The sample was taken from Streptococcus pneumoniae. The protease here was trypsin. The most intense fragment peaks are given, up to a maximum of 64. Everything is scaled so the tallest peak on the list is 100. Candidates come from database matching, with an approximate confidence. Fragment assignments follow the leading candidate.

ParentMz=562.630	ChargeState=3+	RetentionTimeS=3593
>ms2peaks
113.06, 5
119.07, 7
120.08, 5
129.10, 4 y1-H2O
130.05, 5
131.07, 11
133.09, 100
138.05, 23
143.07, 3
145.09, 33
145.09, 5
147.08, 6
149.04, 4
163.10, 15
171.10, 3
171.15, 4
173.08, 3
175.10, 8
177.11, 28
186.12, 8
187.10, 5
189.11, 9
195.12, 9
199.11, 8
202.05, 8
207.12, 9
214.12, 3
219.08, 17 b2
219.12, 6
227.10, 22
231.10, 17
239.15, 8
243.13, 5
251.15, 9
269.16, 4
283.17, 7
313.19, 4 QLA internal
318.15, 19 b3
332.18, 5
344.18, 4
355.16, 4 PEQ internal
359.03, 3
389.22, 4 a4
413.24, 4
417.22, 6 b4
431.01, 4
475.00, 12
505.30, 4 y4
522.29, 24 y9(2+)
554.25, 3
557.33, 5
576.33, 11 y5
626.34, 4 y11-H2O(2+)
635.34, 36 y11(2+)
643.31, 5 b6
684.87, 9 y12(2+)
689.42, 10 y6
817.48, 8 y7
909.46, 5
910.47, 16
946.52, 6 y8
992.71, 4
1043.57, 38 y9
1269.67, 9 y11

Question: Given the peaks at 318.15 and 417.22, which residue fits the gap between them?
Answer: A gap of 99.07 fits valine (V), residue mass 99.07.

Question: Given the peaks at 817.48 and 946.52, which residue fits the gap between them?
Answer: The gap is 129.04, which matches glutamate (E), residue mass 129.04.

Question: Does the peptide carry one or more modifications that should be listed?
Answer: Yes, specifically oxidation on M2.

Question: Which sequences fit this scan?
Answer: AM[Oxidation]VVPEPEQLAETKK
Probability correct: 0.99
Alternative assignments: none in contention